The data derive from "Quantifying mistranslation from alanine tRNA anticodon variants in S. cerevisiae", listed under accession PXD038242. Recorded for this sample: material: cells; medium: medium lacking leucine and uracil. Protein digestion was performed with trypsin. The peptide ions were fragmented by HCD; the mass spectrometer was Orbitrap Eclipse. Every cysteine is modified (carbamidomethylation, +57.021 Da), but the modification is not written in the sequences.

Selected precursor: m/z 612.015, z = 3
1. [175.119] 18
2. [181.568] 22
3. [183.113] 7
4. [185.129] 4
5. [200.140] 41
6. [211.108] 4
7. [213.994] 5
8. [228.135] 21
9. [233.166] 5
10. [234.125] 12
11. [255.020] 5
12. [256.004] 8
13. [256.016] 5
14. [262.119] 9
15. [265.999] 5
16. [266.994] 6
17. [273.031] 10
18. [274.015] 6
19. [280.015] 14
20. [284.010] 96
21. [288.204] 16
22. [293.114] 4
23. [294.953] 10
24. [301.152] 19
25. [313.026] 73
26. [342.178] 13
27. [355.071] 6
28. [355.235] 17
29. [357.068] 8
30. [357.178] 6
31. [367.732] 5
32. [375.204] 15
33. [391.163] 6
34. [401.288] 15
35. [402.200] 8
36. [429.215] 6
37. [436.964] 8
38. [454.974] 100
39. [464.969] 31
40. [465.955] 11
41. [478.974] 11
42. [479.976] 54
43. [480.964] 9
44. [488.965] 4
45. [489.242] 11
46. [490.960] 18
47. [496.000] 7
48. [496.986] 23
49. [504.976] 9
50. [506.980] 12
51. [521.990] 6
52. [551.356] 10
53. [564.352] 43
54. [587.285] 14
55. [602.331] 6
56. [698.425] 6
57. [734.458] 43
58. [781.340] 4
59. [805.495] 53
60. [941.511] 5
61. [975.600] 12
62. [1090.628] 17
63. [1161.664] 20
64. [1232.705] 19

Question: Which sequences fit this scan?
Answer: NLNFLAADK[Acetyl]AK[Acetyl]YLIR - 90%

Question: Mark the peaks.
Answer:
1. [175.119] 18 y1
2. [181.568] 22 ?
3. [183.113] 7 ?
4. [185.129] 4 ?
5. [200.140] 41 a2
6. [211.108] 4 b2-NH3
7. [213.994] 5 ?
8. [228.135] 21 b2
9. [233.166] 5 ?
10. [234.125] 12 ?
11. [255.020] 5 ?
12. [256.004] 8 ?
13. [256.016] 5 ?
14. [262.119] 9 ?
15. [265.999] 5 ?
16. [266.994] 6 ?
17. [273.031] 10 ?
18. [274.015] 6 ?
19. [280.015] 14 ?
20. [284.010] 96 ?
21. [288.204] 16 y2
22. [293.114] 4 ?
23. [294.953] 10 ?
24. [301.152] 19 ?
25. [313.026] 73 ?
26. [342.178] 13 b3
27. [355.071] 6 ?
28. [355.235] 17 ?
29. [357.068] 8 ?
30. [357.178] 6 internal ADK[Acetyl]
31. [367.732] 5 y5++
32. [375.204] 15 internal LNF
33. [391.163] 6 ?
34. [401.288] 15 y3
35. [402.200] 8 ?
36. [429.215] 6 ?
37. [436.964] 8 ?
38. [454.974] 100 ?
39. [464.969] 31 ?
40. [465.955] 11 ?
41. [478.974] 11 ?
42. [479.976] 54 ?
43. [480.964] 9 ?
44. [488.965] 4 ?
45. [489.242] 11 b4
46. [490.960] 18 ?
47. [496.000] 7 ?
48. [496.986] 23 ?
49. [504.976] 9 ?
50. [506.980] 12 ?
51. [521.990] 6 ?
52. [551.356] 10 ?
53. [564.352] 43 y4
54. [587.285] 14 ?
55. [602.331] 6 b5
56. [698.425] 6 ?
57. [734.458] 43 y5
58. [781.340] 4 ?
59. [805.495] 53 y6
60. [941.511] 5 ?
61. [975.600] 12 y7
62. [1090.628] 17 y8
63. [1161.664] 20 y9
64. [1232.705] 19 y10

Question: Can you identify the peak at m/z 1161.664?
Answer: m/z 1161.664 is y9: the last 9 residues (ADKAKYLIR), charge 1+.

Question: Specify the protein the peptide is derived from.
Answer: Cystathionine gamma-synthase (STR2, P47164), residues 197 to 211.

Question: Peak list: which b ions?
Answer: b2, b3, b4 and b5.